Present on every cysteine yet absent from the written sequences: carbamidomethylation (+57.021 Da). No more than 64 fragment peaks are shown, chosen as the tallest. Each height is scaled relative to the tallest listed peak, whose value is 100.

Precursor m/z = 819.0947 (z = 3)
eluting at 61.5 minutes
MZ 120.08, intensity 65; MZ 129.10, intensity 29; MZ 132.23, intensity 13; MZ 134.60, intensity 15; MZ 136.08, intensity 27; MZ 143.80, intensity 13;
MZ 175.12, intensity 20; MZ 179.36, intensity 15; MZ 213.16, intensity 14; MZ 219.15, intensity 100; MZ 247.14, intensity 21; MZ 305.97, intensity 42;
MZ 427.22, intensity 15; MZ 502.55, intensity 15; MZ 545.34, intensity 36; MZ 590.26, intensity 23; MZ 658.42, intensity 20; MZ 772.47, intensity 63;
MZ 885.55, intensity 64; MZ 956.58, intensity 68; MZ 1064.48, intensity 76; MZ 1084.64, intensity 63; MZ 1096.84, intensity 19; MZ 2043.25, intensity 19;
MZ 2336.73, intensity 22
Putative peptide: FVSQKNM[Oxidation]EDYLQALNISLAVR 0.90
PTMs: oxidation on M7; Calculated monoisotopic mass: 2454.2577 Da; Precursor mass error: +1.9 ppm; Intensity explained: 62%; Bond coverage: 8 of 20; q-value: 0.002; Protein match: Retinol-binding protein 5 (RBP5, P82980); Residues: 11-31; Taxon: Homo sapiens; Residues whose order the peaks leave open: F1-V2, S3-L11, S17-V20
Assigned peaks:
MZ 120.08, intensity 65, label imm F; MZ 129.10, intensity 29, label n/a; MZ 132.23, intensity 13, label n/a; MZ 134.60, intensity 15, label n/a; MZ 136.08, intensity 27, label imm Y; MZ 143.80, intensity 13, label n/a;
MZ 175.12, intensity 20, label y1; MZ 179.36, intensity 15, label n/a; MZ 213.16, intensity 14, label n/a; MZ 219.15, intensity 100, label a2; MZ 247.14, intensity 21, label b2; MZ 305.97, intensity 42, label n/a;
MZ 427.22, intensity 15, label n/a; MZ 502.55, intensity 15, label n/a; MZ 545.34, intensity 36, label y5; MZ 590.26, intensity 23, label n/a; MZ 658.42, intensity 20, label y6; MZ 772.47, intensity 63, label y7;
MZ 885.55, intensity 64, label y8; MZ 956.58, intensity 68, label y9; MZ 1064.48, intensity 76, label n/a; MZ 1084.64, intensity 63, label y10; MZ 1096.84, intensity 19, label n/a; MZ 2043.25, intensity 19, label n/a;
MZ 2336.73, intensity 22, label n/a

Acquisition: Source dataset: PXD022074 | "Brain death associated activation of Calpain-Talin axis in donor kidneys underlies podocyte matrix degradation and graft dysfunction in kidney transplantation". Biological source: Homo sapiens. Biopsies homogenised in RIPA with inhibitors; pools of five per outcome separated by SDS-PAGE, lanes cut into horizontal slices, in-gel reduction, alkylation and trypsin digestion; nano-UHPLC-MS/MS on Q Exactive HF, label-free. Sample details: run type: fraction series; material: kidney cortex biopsy, pooled; fraction: gel slice 22. The protease here was trypsin. These spectra were measured on Q Exactive HF.